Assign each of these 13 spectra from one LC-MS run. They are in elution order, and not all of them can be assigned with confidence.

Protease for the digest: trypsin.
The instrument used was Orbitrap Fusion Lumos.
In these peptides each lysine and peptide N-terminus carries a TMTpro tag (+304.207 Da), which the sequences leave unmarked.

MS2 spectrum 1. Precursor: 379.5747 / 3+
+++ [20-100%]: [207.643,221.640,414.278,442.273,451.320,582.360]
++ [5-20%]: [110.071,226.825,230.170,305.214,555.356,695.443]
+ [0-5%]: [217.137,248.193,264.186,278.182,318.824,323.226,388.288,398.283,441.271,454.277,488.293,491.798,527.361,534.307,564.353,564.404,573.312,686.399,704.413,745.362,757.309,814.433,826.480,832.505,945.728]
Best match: unassigned

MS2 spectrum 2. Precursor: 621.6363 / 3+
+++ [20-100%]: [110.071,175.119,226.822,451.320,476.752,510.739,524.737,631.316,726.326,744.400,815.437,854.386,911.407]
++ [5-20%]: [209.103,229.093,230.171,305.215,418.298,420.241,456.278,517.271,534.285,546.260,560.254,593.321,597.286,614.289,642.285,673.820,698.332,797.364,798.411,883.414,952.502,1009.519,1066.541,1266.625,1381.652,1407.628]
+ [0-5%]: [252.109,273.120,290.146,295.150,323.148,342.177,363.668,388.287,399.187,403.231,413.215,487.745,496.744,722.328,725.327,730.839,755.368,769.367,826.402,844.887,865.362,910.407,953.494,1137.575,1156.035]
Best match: no confident match

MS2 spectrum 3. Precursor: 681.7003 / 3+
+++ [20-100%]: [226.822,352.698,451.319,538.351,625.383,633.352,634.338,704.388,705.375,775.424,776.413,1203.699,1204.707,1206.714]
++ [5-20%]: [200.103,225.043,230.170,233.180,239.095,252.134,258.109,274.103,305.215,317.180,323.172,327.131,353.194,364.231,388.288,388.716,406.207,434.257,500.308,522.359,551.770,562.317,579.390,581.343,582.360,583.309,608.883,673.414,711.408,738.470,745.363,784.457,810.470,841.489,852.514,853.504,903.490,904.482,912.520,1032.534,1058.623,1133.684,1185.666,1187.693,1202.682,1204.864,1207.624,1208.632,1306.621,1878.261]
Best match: EQAAAQESAN(+0.98)LSSK
Confidence: 0.85
Other candidates: EQAAAQESANLSSK as its M+1 isotope (confidence 0.05)
Peaks accounted for for the leading candidate:
y1 451.319
y2 538.351
y3 625.383
y4 738.470
y5 853.504
b1 434.257
b2 562.317
b3 633.352
b4 704.388
b5 775.424
b6 903.490
b7 1032.534
internal-SAN(+0.98) 274.103
tag ion 305.215

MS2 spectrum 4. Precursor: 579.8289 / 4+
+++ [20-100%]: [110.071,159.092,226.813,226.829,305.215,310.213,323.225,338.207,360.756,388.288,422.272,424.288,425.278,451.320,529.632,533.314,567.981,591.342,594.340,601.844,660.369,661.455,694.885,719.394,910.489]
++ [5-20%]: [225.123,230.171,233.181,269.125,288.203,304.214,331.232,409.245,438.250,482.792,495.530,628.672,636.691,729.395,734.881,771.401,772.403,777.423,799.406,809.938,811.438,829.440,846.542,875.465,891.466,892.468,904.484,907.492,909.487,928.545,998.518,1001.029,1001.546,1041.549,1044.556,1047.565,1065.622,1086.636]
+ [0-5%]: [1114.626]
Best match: QLIAQ(-17.03)SWHTDEIRK
Confidence: 0.50
Other candidates: Q(-17.03)LIAQSWHTDEIRK (confidence 0.20); other (confidence 0.30)
Localization is not certain.
Peaks accounted for for the leading candidate:
y1 451.320
y2++ 304.214
y3++ 360.756
y4++ 425.278
y5++ 482.792
y6 1065.622
y6++ 533.314
y7++ 601.844
y8++ 694.885
y11++ 829.440
b6 928.545
b7 1114.626
y9-H2O++ 729.395
internal-LIAQ(-17.03) 409.245
H immonium 110.071
W immonium 159.092
tag ion 305.215

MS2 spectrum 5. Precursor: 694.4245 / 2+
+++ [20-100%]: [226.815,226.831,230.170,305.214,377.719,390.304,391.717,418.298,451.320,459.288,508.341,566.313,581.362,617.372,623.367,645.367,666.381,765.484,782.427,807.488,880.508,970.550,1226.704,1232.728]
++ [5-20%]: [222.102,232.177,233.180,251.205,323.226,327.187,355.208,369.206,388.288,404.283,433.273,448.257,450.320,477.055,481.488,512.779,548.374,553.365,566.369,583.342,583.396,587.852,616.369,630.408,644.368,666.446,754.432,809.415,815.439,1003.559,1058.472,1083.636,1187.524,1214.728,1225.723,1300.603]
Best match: IYLAN(+0.98)GK
Confidence: 0.98
Peaks accounted for:
y1 451.320
y2 508.341
y3 623.367
y5 807.488
y6 970.550
b1 418.298
b2 581.362
b4 765.484
b5 880.508
a1 390.304
a2 553.365
a3 666.446
tag ion 305.214

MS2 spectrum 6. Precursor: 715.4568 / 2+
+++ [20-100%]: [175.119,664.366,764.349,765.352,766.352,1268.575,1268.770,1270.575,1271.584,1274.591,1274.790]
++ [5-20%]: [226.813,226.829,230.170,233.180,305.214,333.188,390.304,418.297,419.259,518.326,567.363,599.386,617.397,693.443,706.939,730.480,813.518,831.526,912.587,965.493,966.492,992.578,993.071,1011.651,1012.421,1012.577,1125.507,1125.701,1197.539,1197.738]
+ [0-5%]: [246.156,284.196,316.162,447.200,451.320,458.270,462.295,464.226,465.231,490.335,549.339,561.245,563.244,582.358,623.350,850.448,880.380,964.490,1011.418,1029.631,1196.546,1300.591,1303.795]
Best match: NVVLTPTILR
Confidence: 0.99
Peaks accounted for:
y1 175.119
y5 599.386
y7 813.518
y8 912.587
y9 1011.651
b1 419.259
b2 518.326
b3 617.397
b4 730.480
b5 831.526
b7 1029.631
y5-NH3 582.358
a2 490.335
prec-NH3++ 706.939
tag ion 305.214

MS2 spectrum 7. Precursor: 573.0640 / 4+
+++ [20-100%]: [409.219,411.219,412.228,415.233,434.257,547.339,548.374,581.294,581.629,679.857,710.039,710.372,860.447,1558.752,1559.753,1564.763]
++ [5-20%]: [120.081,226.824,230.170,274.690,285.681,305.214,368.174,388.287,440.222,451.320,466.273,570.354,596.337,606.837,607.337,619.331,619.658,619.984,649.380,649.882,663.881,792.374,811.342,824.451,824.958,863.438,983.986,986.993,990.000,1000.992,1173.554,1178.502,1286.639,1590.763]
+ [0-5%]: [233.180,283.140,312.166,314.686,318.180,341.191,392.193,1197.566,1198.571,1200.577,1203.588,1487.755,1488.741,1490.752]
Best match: EIPMRPGQLFMDPK with a sodium ion in place of a proton (+21.982 Da); the site is not settled
Confidence: 0.90
Peaks accounted for:
y1 451.320
y2 548.374
y2++ 274.690
y9++ 679.857
y12+++ 581.629
y13+++ 619.331
b1 434.257
b2 547.339
b5++ 466.273
b8++ 607.337
b9++ 663.881
y12-NH3++ 863.438
internal-PGQ 283.140
F immonium 120.081
tag ion 305.214

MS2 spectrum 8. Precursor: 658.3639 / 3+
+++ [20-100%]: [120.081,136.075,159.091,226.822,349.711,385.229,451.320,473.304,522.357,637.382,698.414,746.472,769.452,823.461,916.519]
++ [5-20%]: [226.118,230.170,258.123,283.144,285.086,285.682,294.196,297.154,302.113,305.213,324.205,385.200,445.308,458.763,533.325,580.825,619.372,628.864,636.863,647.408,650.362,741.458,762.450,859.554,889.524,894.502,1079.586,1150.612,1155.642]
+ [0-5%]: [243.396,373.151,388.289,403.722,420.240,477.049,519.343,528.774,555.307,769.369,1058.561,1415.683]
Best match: PAPQAFYAWDAK
Confidence: 0.99
Peaks accounted for:
y1 451.320
y2 522.357
y3 637.382
y4 823.461
y5 894.502
b2 473.304
b4 698.414
b5 769.452
b6 916.519
b7 1079.586
b8 1150.612
y3-H2O 619.372
y4-NH3++ 403.722
a2 445.308
a5 741.458
internal-PQ 226.118
internal-AW 258.123
internal-APQ 297.154
internal-WD 302.113
internal-AWD 373.151
F immonium 120.081
Y immonium 136.075
W immonium 159.091
tag ion 305.213

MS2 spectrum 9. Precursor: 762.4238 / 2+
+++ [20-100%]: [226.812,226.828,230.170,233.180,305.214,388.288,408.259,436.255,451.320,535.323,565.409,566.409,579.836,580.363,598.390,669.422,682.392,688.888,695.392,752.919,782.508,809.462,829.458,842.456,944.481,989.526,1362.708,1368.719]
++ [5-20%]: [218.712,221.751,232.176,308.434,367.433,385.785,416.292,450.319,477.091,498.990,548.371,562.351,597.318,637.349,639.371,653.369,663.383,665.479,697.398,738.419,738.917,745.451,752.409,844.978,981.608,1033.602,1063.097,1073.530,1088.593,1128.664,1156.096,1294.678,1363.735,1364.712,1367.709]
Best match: MVFFDEK
Confidence: 0.99
Peaks accounted for:
y1 451.320
y2 580.363
y3 695.392
y4 842.456
y5 989.526
y6 1088.593
b1 436.255
b2 535.323
b3 682.392
b4 829.458
b5 944.481
b6 1073.530
y2-H2O 562.351
a1 408.259
tag ion 305.214

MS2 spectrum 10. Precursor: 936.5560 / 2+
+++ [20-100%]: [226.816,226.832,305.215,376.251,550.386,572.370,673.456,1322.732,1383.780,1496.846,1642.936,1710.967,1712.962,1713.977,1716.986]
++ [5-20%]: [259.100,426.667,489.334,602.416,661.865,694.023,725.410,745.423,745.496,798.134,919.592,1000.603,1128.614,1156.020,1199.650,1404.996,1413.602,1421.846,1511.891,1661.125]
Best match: AILAAAGIAEDVK + a sodium ion in place of a proton (+21.982 Da) (site open)
Confidence: 0.90
Peaks accounted for:
y2 550.386
y8 1128.614
y9 1199.650
y11 1383.780
y12 1496.846
b1 376.251
b2 489.334
b3 602.416
b4 673.456
b11 1322.732
tag ion 305.215

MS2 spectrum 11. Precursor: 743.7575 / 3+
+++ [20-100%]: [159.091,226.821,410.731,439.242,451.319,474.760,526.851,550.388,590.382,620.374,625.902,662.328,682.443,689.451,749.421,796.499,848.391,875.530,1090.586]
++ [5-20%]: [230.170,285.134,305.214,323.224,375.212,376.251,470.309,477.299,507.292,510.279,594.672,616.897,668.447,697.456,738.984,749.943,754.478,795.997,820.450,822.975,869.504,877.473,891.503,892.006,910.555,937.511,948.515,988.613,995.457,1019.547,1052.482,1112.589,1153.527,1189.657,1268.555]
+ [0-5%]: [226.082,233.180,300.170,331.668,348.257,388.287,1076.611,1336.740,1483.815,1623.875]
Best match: ATLVWIQNEDGFVK as its M+1 isotope
Confidence: 0.99
Peaks accounted for:
y1 451.319
y2 550.388
y3 697.456
y4 754.478
y5 869.504
y7 1112.589
b1 376.251
b2 477.299
b3 590.382
b4 689.451
b5 875.530
b6 988.613
a1 348.257
W immonium 159.091
tag ion 305.214

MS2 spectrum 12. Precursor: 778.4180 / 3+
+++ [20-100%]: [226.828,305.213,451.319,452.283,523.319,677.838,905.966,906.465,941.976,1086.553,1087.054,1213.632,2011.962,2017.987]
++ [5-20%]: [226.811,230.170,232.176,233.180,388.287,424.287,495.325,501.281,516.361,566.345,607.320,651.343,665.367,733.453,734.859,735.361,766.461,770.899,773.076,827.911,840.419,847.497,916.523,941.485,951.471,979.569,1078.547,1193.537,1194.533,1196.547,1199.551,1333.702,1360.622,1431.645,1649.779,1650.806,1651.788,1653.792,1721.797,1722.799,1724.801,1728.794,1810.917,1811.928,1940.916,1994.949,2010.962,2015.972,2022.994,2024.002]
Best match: FAPLNSWPDNVSLDK and a sodium ion in place of a proton (+21.982 Da), position not fixed by the fragments
Confidence: 0.90
Peaks accounted for:
y1 451.319
y2 566.345
y4 766.461
y6 979.569
y8 1213.632
y8++ 607.320
y13 1810.917
y13++ 905.966
y14++ 941.485
b1 452.283
b2 523.319
b4 733.453
b5 847.497
y10-NH3++ 735.361
b6-H2O 916.523
a1 424.287
a2 495.325
tag ion 305.213
y13++ 13C 906.465
y13 13C 1811.928

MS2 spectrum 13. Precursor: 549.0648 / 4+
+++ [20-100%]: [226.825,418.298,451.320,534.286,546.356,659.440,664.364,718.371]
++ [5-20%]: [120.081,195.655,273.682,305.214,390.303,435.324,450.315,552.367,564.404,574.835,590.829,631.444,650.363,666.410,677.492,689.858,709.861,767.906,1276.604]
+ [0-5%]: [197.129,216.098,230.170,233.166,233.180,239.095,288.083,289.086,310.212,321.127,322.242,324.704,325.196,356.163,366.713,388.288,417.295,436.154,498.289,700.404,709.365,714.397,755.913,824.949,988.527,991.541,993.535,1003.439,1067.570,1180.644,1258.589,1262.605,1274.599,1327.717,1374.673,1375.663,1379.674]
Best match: IQLVGDDLFVTNTK plus a sodium ion in place of a proton (+21.982 Da), site not determined
Confidence: 0.90
Peaks accounted for:
y1 451.320
y2 552.367
y3 666.410
y9++ 689.858
y10++ 718.371
y11++ 767.906
b1 418.298
b2 546.356
b3 659.440
b7 1067.570
b8 1180.644
b9 1327.717
y3-H2O++ 324.704
y3-NH3++ 325.196
y10-H2O++ 709.365
y10-NH3++ 709.861
a1 390.303
a3 631.444
internal-TN 216.098
F immonium 120.081
tag ion 305.214